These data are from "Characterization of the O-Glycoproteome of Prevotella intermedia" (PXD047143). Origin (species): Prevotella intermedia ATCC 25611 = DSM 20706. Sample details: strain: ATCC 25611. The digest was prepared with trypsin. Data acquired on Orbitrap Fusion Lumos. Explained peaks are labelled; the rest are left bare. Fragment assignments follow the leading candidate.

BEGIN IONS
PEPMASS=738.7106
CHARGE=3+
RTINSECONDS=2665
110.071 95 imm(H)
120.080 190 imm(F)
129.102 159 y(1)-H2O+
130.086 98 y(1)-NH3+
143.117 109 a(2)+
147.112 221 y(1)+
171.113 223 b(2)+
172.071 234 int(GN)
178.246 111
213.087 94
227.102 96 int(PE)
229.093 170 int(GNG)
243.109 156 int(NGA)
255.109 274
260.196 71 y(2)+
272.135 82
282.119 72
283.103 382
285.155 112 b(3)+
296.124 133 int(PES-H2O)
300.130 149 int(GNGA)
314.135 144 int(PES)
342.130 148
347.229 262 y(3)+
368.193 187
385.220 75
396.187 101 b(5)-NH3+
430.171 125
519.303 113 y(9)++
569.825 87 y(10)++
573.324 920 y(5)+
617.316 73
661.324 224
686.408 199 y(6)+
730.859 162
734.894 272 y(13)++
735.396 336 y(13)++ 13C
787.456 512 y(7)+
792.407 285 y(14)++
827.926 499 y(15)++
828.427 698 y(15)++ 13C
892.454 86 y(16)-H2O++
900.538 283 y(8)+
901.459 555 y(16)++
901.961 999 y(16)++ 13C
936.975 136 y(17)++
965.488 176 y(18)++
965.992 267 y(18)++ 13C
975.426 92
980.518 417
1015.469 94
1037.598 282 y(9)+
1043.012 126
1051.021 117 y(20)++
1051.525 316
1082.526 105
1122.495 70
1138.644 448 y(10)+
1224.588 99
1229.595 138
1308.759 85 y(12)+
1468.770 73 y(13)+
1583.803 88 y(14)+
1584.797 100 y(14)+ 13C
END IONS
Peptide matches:
#1 IGNGAFADC(cam)GITHITLPESIK (99%)
Mods: carbamidomethylation on C9; Chemical formula: C97H156N26O31S; Calculated monoisotopic mass: 2213.1151 Da; Error: -2.3 ppm; Neutral mass: 2213.110 Da; Order not fixed by the main ion series: G10-I11, P17-E18